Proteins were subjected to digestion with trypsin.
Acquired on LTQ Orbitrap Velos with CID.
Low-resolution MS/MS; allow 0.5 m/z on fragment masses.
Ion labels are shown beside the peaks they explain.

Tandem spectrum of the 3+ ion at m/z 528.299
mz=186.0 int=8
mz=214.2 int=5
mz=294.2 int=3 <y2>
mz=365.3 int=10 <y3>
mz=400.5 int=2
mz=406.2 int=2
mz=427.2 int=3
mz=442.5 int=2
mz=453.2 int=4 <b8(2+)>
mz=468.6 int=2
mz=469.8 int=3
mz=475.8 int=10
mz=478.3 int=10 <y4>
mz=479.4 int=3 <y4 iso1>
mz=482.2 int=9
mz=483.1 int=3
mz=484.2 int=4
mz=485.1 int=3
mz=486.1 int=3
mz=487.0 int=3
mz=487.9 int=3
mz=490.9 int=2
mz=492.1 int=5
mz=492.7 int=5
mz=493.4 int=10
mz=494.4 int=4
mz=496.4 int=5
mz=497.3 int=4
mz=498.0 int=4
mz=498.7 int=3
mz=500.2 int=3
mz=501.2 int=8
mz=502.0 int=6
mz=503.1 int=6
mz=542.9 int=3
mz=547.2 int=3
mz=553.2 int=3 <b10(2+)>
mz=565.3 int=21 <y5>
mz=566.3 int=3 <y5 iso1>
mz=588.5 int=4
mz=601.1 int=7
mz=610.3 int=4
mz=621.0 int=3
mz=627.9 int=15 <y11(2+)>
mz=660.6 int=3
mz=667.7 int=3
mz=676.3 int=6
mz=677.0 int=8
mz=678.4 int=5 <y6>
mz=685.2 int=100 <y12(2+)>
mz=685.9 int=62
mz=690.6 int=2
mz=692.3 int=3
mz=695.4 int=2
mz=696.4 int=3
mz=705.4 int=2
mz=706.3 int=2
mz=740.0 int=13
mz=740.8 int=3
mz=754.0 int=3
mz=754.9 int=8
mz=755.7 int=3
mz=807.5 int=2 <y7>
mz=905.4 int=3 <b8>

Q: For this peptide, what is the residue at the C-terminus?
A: Arginine, R.

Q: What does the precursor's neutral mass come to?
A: The expression (m/z − 1.00728) × 3 evaluates to 1581.875 Da.

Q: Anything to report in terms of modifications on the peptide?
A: Yes: a SILAC label on K7 and a heavy SILAC label on R14.

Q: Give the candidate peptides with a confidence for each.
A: NVDSNNK[Label:2H(4)]ELSIAIR[Label:13C(6)] - 99%

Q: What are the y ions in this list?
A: y2, y3, y4, y5, y6, y7, y11 and y12.

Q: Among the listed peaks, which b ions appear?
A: b8 and b10.

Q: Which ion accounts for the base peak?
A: At m/z 685.2 the ion is y12(2+), which denotes the last 12 residues (DSNNKELSIAIR), charge 2+.